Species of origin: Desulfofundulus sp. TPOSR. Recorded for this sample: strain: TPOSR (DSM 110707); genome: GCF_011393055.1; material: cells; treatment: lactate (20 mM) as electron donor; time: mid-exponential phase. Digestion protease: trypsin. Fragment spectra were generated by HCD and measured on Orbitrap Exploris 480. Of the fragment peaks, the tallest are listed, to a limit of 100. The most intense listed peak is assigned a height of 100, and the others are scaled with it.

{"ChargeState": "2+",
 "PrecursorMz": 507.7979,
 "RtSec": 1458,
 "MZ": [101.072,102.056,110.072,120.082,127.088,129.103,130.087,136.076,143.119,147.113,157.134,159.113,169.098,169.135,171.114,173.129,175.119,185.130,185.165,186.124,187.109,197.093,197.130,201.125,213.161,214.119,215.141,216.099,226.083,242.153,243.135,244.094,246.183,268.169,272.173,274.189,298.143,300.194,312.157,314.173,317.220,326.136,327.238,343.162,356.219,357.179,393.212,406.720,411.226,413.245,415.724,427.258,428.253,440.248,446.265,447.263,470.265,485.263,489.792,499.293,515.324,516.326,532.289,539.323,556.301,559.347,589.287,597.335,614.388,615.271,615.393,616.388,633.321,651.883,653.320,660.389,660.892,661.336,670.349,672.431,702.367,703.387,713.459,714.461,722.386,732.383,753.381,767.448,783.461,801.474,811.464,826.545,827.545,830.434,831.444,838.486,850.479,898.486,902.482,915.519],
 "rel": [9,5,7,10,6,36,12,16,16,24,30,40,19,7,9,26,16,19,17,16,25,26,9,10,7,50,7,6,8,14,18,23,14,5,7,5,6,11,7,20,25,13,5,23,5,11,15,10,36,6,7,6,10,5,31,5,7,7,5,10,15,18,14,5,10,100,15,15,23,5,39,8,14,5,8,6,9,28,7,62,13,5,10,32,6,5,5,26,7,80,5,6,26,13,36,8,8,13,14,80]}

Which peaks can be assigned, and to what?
{"102.056": "immonium E", "129.103": "y1-H2O", "130.087": "y1-NH3", "147.113": "y1", "186.124": "a2", "197.093": "b2-NH3", "214.119": "b2", "246.183": "y2", "300.194": "y3-NH3", "314.173": "LEA internal", "317.220": "y3", "326.136": "b3-NH3", "343.162": "b3", "356.219": "EIL internal", "357.179": "NEI internal", "427.258": "ILEA internal", "428.253": "y4-H2O", "446.265": "y4", "470.265": "NEIL internal", "485.263": "EILE internal", "559.347": "y5", "672.431": "y6", "783.461": "y7-H2O", "801.474": "y7", "898.486": "y8-NH3", "915.519": "y8"}

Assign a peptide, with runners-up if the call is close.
{"VNEILEAVK": 0.99}
Further peaks fit a co-eluting peptide: SVIVVGPTLK [z=2] - b2 187.109, y5 515.324, y6 614.388, y7 713.459, y8 826.545